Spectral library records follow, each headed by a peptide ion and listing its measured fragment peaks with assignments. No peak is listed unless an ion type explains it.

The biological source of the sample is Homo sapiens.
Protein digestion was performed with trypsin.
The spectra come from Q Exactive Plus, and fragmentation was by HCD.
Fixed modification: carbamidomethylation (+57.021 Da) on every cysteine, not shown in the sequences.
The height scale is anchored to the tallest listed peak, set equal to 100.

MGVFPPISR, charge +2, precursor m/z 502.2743
104.053 24 immonium M
120.081 100 immonium F
158.093 6 y1-NH3
173.129 20 internal-IS-CO
175.119 40 y1
189.070 47 b2
201.124 23 internal-IS
285.174 30 y5++
288.136 24 b3
472.291 20 y4
552.310 6 y5-NH3
569.341 84 y5
716.407 39 y6
872.491 19 y8
Probability correct: 0.99

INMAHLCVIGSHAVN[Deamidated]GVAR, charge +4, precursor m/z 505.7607
110.072 100 immonium H
175.119 31 y1
228.135 14 b2
317.127 10 internal-NMA
402.246 40 y4
412.722 22 y8++
484.751 23 y10++
517.272 34 y5
530.943 14 y15+++
541.289 10 y11++
567.265 6 b5
616.338 34 y6
636.318 10 y18+++
670.839 9 y13++
671.341 10 y13++ isotope
687.380 28 y7
727.380 15 y14++
968.493 10 y10
Probability correct: 0.99

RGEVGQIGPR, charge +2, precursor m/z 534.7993
112.087 11 immonium R-NH3
157.109 12 y1-H2O
158.092 12 y1-NH3
175.119 48 y1
255.144 23 y2-NH3
272.171 15 y2
312.166 23 y3-NH3
425.252 5 y4-NH3
526.285 100 parent-NH3++
627.328 13 b6
712.405 11 a7
726.419 10 y7
740.404 8 b7
797.425 18 b8
912.493 21 y9
Probability correct: 0.99

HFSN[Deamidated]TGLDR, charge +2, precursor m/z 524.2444
110.072 100 immonium H
112.087 4 immonium R-NH3
120.081 31 immonium F
158.092 5 y1-NH3
175.119 45 y1
257.139 36 a2
273.118 3 y2-NH3
285.134 37 b2
290.144 6 y2
561.302 27 y5
676.325 4 y6
763.358 34 y7
910.421 18 y8
Probability correct: 0.99

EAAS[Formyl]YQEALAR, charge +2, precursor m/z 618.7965
101.071 11 immonium Q
102.055 14 a1
115.087 11 internal-AA-CO
136.076 78 immonium Y
143.080 7 internal-AA
173.092 70 a2
175.119 64 y1
183.076 31 b2-H2O
201.087 52 b2
246.156 38 y2
254.113 19 b3-H2O
258.108 10 internal-QE
272.121 7 b3
292.128 16 internal-YQ
335.183 6 y6-H2O++
359.241 27 y3
369.141 8 b4-H2O
430.277 54 y4
559.320 100 y5
669.367 8 y6-H2O
670.351 32 y6-NH3
687.377 88 y6
850.439 47 y7
947.455 9 y8-H2O
948.444 9 y8-NH3
965.467 75 y8
1036.505 52 y9
Probability correct: 0.90